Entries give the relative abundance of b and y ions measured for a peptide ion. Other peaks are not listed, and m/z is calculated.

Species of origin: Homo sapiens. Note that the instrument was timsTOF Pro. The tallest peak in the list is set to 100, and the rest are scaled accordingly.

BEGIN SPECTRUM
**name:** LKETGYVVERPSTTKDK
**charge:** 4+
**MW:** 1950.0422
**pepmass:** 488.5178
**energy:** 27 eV
# Product m/z	Abund (%)	assignment
262.140	100	y2
371.229	56	b3
466.762	58	y8^2
531.283	71	y9^2
580.817	82	y10^2
592.330	44	y5
630.351	100	y11^2
692.361	49	b6
711.883	56	y12^2
776.415	34	y7
791.430	41	b7
END SPECTRUM

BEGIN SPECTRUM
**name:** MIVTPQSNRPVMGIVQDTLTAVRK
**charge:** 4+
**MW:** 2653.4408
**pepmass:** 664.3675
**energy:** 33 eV
# Product m/z	Abund (%)	assignment
245.132	91	b2
287.687	64	y5^2
344.200	29	b3
402.282	54	y3
445.248	64	b4
473.319	75	y4
516.296	44	y9^2
565.830	53	y10^2
574.367	68	y5
612.332	48	b11^2
622.372	55	y11^2
687.451	87	y6
706.363	40	b13^2
716.403	60	y13^2
762.905	31	b14^2
788.499	40	y7
871.434	38	b8
876.468	11	b16^2
892.514	23	y16^2
903.526	100	y8
949.536	44	y17^2
984.506	49	b18^2
993.052	57	y18^2
1027.535	25	b9
1031.584	35	y9
1057.081	51	y19^2
1105.607	32	y20^2
1130.653	12	y10
1411.719	20	b13
1627.920	5	y15
END SPECTRUM

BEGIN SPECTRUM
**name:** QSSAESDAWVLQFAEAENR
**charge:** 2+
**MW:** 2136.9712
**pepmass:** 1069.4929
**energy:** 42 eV
# Product m/z	Abund (%)	assignment
289.162	65	y2
374.167	77	b4
418.204	43	y3
489.242	32	y4
503.210	62	b5
590.242	51	b6
618.284	76	y5
689.321	55	y6
705.269	78	b7
776.306	43	b8
836.390	82	y7
962.385	77	b9
964.448	100	y8
1077.532	55	y9
1174.537	83	b11
1176.601	61	y10
1302.596	52	b12
1362.680	51	y11
1635.776	37	y14
END SPECTRUM